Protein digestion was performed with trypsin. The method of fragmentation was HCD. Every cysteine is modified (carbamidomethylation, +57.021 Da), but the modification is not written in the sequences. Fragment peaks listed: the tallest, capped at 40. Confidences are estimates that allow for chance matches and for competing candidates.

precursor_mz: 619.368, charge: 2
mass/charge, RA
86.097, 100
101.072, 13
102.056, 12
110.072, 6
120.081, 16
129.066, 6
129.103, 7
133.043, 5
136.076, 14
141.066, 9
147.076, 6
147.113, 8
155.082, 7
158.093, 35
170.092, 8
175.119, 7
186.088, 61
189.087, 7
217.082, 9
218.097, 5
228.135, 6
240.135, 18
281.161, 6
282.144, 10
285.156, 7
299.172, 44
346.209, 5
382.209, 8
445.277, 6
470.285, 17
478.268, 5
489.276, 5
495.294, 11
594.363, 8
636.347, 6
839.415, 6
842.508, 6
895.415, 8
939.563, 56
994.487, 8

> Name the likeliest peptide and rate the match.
{"NAIPGLNLVQAK": "99%"}

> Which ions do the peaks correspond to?
mz,ion
147.113,y1
346.209,y3
445.277,y4
842.508,y8
939.563,y9
470.285,y9++
186.088,b2
299.172,b3
129.103,y1-H2O
281.161,b3-H2O
282.144,b3-NH3
158.093,a2
155.082,PG internal
228.135,LN internal
285.156,GLN internal
382.209,PGLN internal
495.294,PGLNL internal
594.363,PGLNLV internal
86.097,imm(L/I)
101.072,imm(Q)